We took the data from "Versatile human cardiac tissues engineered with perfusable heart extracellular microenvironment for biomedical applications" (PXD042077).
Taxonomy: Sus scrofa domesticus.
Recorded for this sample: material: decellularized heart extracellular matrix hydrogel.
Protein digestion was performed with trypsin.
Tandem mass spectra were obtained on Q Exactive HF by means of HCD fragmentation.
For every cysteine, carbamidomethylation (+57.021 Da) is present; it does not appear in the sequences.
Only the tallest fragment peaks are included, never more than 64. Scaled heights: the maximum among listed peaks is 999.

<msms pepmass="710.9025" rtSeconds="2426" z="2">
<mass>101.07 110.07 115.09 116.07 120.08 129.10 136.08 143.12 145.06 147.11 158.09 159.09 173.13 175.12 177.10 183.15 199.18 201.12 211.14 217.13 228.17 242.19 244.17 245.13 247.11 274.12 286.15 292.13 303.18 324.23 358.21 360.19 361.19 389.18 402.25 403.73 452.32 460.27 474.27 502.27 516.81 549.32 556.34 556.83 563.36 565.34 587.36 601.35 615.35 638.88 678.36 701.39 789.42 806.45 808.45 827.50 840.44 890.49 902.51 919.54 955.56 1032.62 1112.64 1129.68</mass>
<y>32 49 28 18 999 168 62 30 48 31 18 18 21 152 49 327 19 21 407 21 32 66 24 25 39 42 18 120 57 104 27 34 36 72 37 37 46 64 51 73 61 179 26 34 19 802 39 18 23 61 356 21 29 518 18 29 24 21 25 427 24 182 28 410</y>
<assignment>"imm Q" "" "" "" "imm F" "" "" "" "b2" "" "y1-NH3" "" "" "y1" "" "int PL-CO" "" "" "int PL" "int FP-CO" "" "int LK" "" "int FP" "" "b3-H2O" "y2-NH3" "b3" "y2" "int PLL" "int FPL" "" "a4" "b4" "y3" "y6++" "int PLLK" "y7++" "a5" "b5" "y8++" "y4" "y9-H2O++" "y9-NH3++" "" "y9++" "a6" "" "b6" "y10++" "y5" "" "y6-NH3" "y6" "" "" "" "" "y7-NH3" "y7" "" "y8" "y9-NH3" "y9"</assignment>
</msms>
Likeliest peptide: SGFPLLKEFVQR
ID confidence: secure
Modified residues: none
Explained intensity: 88%
Backbone bonds with an ion: 10 of 11
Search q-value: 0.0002
Residues the ladder does not order: S1-G2